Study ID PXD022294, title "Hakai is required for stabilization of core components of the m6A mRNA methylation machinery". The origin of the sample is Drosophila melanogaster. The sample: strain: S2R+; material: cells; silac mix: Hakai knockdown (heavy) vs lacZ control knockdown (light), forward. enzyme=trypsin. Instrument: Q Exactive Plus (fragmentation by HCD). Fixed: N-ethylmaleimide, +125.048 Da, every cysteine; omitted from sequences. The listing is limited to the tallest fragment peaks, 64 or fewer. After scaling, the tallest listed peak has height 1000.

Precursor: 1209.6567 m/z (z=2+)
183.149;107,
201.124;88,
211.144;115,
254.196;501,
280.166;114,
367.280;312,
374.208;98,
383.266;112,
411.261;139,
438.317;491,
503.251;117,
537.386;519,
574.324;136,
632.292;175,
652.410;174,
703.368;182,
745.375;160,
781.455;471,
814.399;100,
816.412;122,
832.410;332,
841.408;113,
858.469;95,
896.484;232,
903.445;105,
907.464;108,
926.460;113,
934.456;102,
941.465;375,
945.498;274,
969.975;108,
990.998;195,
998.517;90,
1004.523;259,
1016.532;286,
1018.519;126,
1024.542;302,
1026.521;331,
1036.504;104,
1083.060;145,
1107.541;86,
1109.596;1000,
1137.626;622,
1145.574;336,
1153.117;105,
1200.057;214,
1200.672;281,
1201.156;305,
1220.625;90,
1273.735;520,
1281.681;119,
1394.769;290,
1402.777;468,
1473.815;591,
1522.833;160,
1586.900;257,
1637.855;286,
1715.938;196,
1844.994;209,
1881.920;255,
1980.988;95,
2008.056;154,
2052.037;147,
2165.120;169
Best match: LSPIYEELAEK[+8.0142]LQDEDVAIVK[+8.0142], high, 99%
Mods: a heavy SILAC label on K11 and a heavy SILAC label on K21
Formula: C96[13C]12H176N20[15N]4O37
Calculated mass: 2417.2912 Da
Annotated peaks: 254.20 (y2), 367.28 (y3), 438.32 (y4), 537.39 (y5), 652.41 (y6), 781.46 (y7), 896.48 (y8), 1024.54 (y9), 1137.63 (y10), 1273.74 (y11), 1402.78 (y12), 1473.82 (y13), 1586.90 (y14), 1715.94 (y15), 858.47 (y15 2+), 1844.99 (y16), 2008.06 (y17), 1004.52 (y17 2+), 1109.60 (y19 2+), 1153.12 (y20 2+), 201.12 (b2), 411.26 (b4), 574.32 (b5), 703.37 (b6), 832.41 (b7), 945.50 (b8), 1016.53 (b9), 1145.57 (b10), 1281.68 (b11), 1394.77 (b12), 1522.83 (b13), 1637.86 (b14), 1881.92 (b16), 941.47 (b16 2+), 1980.99 (b17), 991.00 (b17 2+), 2052.04 (b18), 1026.52 (b18 2+), 2165.12 (b19), 1083.06 (b19 2+), 280.17 (b3-H2O), 814.40 (b7-H2O), 998.52 (b9-H2O), 383.27 (a4), 183.15 (int. PI-CO), 211.14 (int. PI), 374.21 (int. PIY), 503.25 (int. PIYE), 632.29 (int. PIYEE), 745.38 (int. PIYEEL)